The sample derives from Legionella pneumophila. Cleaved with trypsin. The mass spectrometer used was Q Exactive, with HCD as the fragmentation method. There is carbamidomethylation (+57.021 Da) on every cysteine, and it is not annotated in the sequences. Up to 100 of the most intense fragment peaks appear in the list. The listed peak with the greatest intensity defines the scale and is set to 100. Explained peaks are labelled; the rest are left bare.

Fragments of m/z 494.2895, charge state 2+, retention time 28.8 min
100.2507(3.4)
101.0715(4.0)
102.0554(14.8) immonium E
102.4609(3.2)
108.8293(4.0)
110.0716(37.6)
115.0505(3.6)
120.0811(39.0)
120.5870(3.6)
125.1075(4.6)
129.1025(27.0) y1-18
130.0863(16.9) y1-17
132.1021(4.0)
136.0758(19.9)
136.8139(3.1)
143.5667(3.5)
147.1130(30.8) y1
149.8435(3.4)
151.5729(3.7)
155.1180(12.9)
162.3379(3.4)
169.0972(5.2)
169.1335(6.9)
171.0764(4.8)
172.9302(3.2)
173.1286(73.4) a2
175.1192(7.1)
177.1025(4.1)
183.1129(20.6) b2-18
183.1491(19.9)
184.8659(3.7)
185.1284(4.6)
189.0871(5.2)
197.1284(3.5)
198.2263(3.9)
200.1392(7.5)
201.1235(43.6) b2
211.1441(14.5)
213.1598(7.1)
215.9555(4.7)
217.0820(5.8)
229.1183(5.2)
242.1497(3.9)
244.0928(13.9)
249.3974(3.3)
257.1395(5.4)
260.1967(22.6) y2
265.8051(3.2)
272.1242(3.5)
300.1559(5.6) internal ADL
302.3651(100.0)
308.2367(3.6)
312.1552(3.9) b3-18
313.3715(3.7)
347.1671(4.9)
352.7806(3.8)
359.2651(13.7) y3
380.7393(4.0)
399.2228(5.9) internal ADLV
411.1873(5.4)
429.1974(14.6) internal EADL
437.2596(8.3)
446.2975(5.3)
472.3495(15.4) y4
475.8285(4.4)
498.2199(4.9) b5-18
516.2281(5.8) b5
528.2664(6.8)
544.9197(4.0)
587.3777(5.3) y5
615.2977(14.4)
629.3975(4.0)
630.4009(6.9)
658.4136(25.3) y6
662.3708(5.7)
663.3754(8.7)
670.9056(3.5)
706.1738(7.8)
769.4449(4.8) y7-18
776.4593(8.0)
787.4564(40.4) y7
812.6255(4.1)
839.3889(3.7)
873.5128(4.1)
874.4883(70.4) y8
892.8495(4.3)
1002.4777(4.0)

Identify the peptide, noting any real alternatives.
LSEADLVIK
Posterior probability: 99%

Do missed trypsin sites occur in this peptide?
It has none.

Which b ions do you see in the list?
b2 and b5.